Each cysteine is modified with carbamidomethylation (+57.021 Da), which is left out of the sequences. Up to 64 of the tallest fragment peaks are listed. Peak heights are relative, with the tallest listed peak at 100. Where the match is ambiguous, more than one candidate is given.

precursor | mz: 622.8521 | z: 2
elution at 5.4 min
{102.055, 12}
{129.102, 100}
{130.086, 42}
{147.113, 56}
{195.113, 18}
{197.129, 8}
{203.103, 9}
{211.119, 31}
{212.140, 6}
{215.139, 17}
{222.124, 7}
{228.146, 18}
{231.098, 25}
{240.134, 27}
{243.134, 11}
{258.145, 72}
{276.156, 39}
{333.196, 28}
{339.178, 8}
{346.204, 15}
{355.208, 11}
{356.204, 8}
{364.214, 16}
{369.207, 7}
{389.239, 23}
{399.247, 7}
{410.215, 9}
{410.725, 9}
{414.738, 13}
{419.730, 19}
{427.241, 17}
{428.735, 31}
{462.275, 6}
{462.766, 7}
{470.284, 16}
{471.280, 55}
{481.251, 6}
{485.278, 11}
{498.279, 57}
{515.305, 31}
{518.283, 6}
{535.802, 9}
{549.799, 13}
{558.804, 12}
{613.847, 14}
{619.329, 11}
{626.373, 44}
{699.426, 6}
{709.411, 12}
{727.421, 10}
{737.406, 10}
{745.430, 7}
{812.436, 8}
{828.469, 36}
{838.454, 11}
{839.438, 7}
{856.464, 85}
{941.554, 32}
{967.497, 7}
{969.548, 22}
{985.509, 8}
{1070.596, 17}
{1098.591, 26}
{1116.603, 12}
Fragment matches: 147.113 (y1 +K) | 276.156 (y2 +E) | 389.239 (y3 +I) | 518.283 (y4 +E) | 619.329 (y5 +T) | 228.146 (b2 +AR) | 356.204 (b3 +Q) | 427.241 (b4 +A) | 498.279 (b5 +A) | 626.373 (b6 +K) | 727.421 (b7 +T) | 364.214 (b7(2+)) | 856.464 (b8 +E) | 428.735 (b8(2+)) | 969.548 (b9 +I) | 485.278 (b9(2+)) | 1098.591 (b10 +E) | 549.799 (b10(2+)) | 129.102 (y1-H2O) | 130.086 (y1-NH3) | 258.145 (y2-H2O) | 211.119 (b2-NH3) | 339.178 (b3-NH3) | 410.215 (b4-NH3) | 481.251 (b5-NH3) | 709.411 (b7-H2O) | 355.208 (b7-H2O(2+)) | 838.454 (b8-H2O) | 839.438 (b8-NH3) | 419.730 (b8-H2O(2+)) | 399.247 (a4) | 470.284 (a5) | 699.426 (a7) | 828.469 (a8) | 941.554 (a9) | 1070.596 (a10) | 613.847 (precursor-H2O(2+)) | 203.103 (internal TE-CO) | 215.139 (internal EI-CO) | 231.098 (internal TE) | 243.134 (internal EI) | 102.055 (E immonium)
Rank 1: ARQAAKTEIEK 0.99
Calculated mass: 1243.6884 Da | Mass error: +1.0 ppm | Backbone bonds with an ion: 9 of 10 | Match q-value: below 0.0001 | Protein: Proteasome subunit alpha type-3 (Psma3, O70435) | Taxon: Mus musculus | Precursor neutral mass: 1243.690 Da | Order not fixed by the main ion series: A1-R2

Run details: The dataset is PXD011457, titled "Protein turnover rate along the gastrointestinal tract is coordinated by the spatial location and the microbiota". Species: Mus musculus. The sample: fraction: SAX fraction pH 11. Proteins were cut into peptides with trypsin. Note that fragmentation was by HCD.